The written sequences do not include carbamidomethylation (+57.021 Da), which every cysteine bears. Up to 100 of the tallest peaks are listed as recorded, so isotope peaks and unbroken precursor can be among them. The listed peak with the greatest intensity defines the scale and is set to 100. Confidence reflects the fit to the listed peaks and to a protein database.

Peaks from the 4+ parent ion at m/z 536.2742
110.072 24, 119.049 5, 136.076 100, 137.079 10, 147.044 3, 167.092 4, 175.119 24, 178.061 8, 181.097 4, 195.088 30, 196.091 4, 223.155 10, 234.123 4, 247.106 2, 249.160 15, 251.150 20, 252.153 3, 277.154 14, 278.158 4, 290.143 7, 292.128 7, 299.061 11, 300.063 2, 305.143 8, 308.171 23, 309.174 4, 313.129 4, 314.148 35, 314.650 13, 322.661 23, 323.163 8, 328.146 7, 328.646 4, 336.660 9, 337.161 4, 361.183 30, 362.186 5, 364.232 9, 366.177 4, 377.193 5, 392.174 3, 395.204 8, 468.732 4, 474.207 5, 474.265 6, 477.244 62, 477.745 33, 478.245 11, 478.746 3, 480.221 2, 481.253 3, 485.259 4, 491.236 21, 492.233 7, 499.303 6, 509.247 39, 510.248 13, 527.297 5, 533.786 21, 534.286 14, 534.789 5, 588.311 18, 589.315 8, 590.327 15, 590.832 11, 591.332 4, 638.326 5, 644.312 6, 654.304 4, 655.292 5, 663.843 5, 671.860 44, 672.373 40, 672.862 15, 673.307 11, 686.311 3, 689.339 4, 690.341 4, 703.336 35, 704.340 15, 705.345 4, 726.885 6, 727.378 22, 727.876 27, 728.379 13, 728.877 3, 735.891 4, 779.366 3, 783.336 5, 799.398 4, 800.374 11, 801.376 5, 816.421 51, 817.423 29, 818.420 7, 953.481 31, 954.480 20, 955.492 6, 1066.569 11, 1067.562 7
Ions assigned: 175.119 is y1 +R; 290.143 is y2 +D; 361.183 is y3 +A; 181.097 is y3++; 474.265 is y4 +L; 588.311 is y5 +N; 703.336 is y6 +N(deam); 816.421 is y7 +L; 953.481 is y8 +H; 477.244 is y8++; 1066.569 is y9 +L; 533.786 is y9++; 590.327 is y10++ +L; 671.860 is y11++ +Y; 735.891 is y12++ +Q; 195.088 is b2 +GH; 308.171 is b3 +L; 395.204 is b4 +S; 509.247 is b5 +N; 336.660 is b6++ +Y; 800.374 is b7 +Q; 686.311 is y6-NH3; 799.398 is y7-NH3; 468.732 is y8-NH3++; 726.885 is y12-H2O++; 727.378 is y12-NH3++; 377.193 is b4-H2O; 491.236 is b5-H2O; 654.304 is b6-H2O; 328.146 is b6-NH3++; 783.336 is b7-NH3; 392.174 is b7-NH3++; 167.092 is a2; 481.253 is a5; 223.155 is int. HL-CO; 249.160 is int. YL-CO; 251.150 is int. HL; 277.154 is int. YL; 292.128 is int. YQ; 364.232 is int. LLH; 366.177 is int. HLN(deam); 480.221 is int. HLN(deam)N; 527.297 is int. YLLH; 110.072 is Imm-H; 136.076 is Imm-Y; 137.079 is Imm-Y M+1; 196.091 is b2 M+1; 252.153 is int. HL M+1; 278.158 is int. YL M+1; 309.174 is b3 M+1; 328.646 is b6-NH3++ M+1; 337.161 is b6++ M+1; 362.186 is y3 M+1; 477.745 is y8++ M+1; 478.245 is y8++ M+2; 478.746 is y8++ M+3; 510.248 is b5 M+1; 534.286 is y9++ M+1; 534.789 is y9++ M+2; 589.315 is y5 M+1; 590.832 is y10++ M+1; 591.332 is y10++ M+2; 704.340 is y6 M+1; 705.345 is y6 M+2; 727.876 is y12-NH3++ M+1; 728.379 is y12-NH3++ M+2; 728.877 is y12-NH3++ M+3; 801.376 is b7 M+1; 817.423 is y7 M+1; 818.420 is y7 M+2; 954.480 is y8 M+1
Peptide candidates: {"GHLSNYQYLLHLN(deam)NLADR": "98%"}
PTMs: deamidation on N13
Formula: C95H144N28O29
Share of listed intensity explained: 80%
Bond coverage: 16 of 17
Source protein: Protein FAN (NSMAF, Q92636)
Location: 308-325
Protein's organism: Homo sapiens

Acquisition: Sample species: Homo sapiens. Cleavage enzyme: trypsin. For these spectra the fragmentation method was HCD.